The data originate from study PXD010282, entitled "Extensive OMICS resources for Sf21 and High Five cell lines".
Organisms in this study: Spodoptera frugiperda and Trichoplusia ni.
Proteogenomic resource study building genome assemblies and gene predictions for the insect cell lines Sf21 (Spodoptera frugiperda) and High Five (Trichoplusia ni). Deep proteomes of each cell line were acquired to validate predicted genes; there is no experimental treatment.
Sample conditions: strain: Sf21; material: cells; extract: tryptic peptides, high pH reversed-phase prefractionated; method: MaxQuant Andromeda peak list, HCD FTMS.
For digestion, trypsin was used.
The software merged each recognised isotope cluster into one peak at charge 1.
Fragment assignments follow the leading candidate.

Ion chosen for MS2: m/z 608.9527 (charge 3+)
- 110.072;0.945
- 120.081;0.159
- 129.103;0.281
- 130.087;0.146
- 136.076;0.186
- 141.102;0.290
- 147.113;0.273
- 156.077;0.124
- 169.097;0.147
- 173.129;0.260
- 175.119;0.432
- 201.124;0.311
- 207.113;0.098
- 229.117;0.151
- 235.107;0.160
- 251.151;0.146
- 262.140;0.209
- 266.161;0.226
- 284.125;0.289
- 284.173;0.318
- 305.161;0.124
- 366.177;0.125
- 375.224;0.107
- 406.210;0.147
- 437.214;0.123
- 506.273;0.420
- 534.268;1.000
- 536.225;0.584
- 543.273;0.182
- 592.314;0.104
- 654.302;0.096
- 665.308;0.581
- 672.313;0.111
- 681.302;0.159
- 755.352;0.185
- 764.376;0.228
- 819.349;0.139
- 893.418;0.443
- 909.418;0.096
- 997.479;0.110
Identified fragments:
110.072	immonium H
129.103	y1-H2O
130.087	y1-NH3
141.102	a2
147.113	y1
169.097	b2
201.124	int DL-CO
229.117	int DL
251.151	int LH
266.161	y2-H2O
284.125	b3
284.173	y2
366.177	int DLH
437.214	int ADLH
506.273	a5
534.268	b5
543.273	y4
654.302	y5-H2O
665.308	b6
672.313	y5
755.352	y6-CH4SO
764.376	b7
819.349	y6
893.418	b8
997.479	y8-CH4SO
Peptide call: PADLHMVEIM(ox)EMQHK, near certain
Modifications: oxidation on M10; Theoretical neutral mass: 1823.8368 Da; Precursor mass error: -0.3 ppm; Intensity explained: 71%; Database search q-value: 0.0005